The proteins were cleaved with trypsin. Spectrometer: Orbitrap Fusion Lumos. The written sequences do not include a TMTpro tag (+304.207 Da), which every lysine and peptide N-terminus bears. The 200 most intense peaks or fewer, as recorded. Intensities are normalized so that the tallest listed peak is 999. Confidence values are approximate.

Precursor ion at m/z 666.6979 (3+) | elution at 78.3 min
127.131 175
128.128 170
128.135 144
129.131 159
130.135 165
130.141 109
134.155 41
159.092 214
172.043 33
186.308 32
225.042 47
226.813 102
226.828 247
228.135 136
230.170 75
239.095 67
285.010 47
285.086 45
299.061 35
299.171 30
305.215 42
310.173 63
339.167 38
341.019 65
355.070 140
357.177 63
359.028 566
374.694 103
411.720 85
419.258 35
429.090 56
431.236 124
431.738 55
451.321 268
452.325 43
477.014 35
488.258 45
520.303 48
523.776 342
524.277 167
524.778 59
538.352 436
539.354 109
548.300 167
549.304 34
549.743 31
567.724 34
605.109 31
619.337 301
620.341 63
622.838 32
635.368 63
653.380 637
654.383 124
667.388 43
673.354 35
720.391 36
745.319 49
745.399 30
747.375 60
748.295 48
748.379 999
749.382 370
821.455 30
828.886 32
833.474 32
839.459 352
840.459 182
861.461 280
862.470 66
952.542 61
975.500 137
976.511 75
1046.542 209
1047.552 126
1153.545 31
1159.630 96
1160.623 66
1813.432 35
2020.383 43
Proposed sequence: NEAELNALWDSK 0.99
Mass error: +0.2 ppm | Bond coverage: 11 of 11 | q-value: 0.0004 | Measured neutral mass: 1997.072 Da | Order not shown by the fragments: none
Assignments: b(4) (748.38); y(3) (653.38); y(2) (538.35); b(4) isotope (749.38); y(4) (839.46); b(3) (619.34); b(5) (861.46); y(1) (451.32); imm W (159.09); b(7) (1046.54); y(4) isotope (840.46); reporter (127.13); reporter (128.13); b(2) (548.30); reporter (130.14); reporter (129.13); reporter (128.14); b(6) (975.50); int(LN) (228.14); b(7) isotope (1047.55); y(3) isotope (654.38); y(2) isotope (539.35); reporter (130.14); b(8) (1159.63); y(4)-NH3²⁺ (411.72); b(6) isotope (976.51); b(5) isotope (862.47); b(3) isotope (620.34); y(3)-H2O (635.37); int(ELN) (357.18); y(5) (952.54); a(2) (520.30); y(1) isotope (452.33); whole tag (305.22); reporter (134.16); int(ELN-H2O) (339.17); b(1) (419.26); b(2) isotope (549.30); a(5) (833.47); int(LNA) (299.17); y(4)-H2O (821.46)